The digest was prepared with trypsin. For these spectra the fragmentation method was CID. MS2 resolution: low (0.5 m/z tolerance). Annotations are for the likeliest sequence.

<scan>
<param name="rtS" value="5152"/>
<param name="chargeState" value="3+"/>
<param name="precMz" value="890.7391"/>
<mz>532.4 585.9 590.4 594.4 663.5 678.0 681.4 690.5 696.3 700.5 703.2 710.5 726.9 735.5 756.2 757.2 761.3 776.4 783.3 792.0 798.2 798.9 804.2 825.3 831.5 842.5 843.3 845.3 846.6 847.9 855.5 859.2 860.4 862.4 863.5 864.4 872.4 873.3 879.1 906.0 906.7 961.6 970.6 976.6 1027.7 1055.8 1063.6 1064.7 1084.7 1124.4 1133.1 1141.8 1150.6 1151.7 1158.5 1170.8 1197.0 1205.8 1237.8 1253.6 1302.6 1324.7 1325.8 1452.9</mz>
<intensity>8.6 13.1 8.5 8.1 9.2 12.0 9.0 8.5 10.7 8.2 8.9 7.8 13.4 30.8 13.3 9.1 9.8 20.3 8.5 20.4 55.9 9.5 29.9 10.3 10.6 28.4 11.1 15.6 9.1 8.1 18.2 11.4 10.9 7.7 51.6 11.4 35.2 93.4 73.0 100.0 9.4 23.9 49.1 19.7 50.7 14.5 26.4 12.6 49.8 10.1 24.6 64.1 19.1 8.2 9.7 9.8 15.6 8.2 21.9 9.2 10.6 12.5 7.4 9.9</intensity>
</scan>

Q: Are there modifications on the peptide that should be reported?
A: None to report.

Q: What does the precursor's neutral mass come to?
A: 2669.195 Da [(m/z − 1.00728) × 3].

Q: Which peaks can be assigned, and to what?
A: y10^2 585.9, y12^2 678.0, y13^2 735.5, y14^2 792.0, y16^2 906.0, y17^2 970.6, y18^2 1027.7, y19^2 1084.7, y20^2 1141.8, y21^2 1205.8, y22^3 847.9, b22-H2O^2 1253.6

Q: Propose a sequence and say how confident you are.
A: EMQNNNEPMIDAIDYKDTNVSTK (0.99)

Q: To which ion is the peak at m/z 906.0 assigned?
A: m/z 906.0: y16^2, the last 16 residues (PMIDAIDYKDTNVSTK), charge 2+.

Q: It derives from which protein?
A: Capsular polysaccharide synthesis enzyme CapG (capG, A0A0H3K5M7), residues 333 to 355.

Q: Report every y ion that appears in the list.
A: y10, y12, y13, y14, y16, y17, y18, y19, y20, y21 and y22.